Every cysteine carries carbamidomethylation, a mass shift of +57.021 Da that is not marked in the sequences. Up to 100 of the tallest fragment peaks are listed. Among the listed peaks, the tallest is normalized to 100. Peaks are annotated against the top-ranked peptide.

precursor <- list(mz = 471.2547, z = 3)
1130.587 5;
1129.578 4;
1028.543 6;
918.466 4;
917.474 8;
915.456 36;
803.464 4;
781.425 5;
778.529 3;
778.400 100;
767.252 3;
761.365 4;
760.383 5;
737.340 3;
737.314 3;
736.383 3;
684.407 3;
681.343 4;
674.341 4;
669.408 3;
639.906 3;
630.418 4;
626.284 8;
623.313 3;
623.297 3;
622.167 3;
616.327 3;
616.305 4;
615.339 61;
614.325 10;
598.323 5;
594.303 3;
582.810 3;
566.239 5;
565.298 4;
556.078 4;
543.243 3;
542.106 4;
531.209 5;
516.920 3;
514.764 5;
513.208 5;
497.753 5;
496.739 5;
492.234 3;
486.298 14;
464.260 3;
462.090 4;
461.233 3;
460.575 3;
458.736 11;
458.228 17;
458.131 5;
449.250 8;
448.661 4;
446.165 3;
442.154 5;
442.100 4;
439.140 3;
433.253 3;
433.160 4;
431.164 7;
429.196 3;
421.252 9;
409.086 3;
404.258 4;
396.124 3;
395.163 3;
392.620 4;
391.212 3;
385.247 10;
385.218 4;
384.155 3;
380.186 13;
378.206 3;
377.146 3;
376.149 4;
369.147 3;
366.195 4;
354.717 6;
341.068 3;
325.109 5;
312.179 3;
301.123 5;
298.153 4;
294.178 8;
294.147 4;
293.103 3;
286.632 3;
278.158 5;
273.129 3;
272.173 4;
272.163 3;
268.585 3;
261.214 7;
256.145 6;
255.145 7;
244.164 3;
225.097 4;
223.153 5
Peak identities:
  272.173 y2
  385.247 y3
  486.298 y4
  615.339 y5
  778.400 y6
  915.456 y7
  458.228 y7(2+)
  1028.543 y8
  1129.578 y9
  565.298 y9(2+)
  255.145 y2-NH3
  760.383 y6-H2O
  761.365 y6-NH3
  1130.587 y9 M+1
Match: GKPTIHYETLPR (prob. 99%)
Mods: none
Formula: C64H102N18O18
Calculated mass: 1410.7619 Da
Precursor mass error: -13.9 ppm
Matched intensity: 43%
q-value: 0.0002
Order not shown by the fragments: G1-P3, P11-R12

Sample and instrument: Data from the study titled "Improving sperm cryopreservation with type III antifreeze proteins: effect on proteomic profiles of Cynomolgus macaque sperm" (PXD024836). The sample: organism: Macaca fascicularis; material: sperm. The digestion used trypsin. Instrument used: timsTOF Pro.